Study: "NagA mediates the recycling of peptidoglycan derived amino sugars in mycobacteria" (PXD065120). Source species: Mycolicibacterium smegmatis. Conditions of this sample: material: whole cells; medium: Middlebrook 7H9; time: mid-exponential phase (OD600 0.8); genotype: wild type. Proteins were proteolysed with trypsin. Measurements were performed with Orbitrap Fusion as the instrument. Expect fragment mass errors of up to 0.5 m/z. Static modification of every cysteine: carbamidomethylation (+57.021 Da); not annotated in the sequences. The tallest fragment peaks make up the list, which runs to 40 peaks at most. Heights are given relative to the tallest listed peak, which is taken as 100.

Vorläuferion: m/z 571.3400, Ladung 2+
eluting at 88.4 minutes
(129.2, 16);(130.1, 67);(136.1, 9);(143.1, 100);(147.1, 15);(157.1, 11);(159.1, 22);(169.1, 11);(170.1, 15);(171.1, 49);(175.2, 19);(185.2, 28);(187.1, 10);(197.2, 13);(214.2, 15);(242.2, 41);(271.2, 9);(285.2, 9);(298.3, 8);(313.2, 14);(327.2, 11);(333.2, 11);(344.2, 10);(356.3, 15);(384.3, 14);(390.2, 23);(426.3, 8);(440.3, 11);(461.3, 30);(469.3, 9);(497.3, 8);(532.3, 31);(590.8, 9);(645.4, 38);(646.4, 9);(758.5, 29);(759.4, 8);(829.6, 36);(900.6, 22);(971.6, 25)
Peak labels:
* 143.1 = a2
* 130.1 = y1-NH3
* 171.1 = b2
* 242.2 = b3
* 645.4 = y6
* 829.6 = y8
* 532.3 = y5
* 461.3 = y4
* 758.5 = y7
* 971.6 = y10
* 390.2 = y3
* 159.1 = Imm-W
* 900.6 = y9
* 129.2 = y1-H2O
* 356.3 = a5
* 147.1 = y1
* 214.2 = a3
* 313.2 = b4
* 384.3 = b5
* 333.2 = y2
* 646.4 = y6 M+1
* 285.2 = a4
* 469.3 = a6
* 497.3 = b6
* 759.4 = y7 M+1
Best candidate: GIAAALLAAGWK
Certainty: confident, 99%
Competing matches: none found
Modified residues: none; Error: -0.1 ppm; Share of listed intensity explained: 78%; Cleavages seen: 10 of 11; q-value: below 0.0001; Protein: Short-chain dehydrogenase/reductase SDR (MSMEI_2850, I7G9W8); Protein's organism: Mycolicibacterium smegmatis; Neutral mass: 1140.665 Da; Order not fixed by the main ion series: G1-I2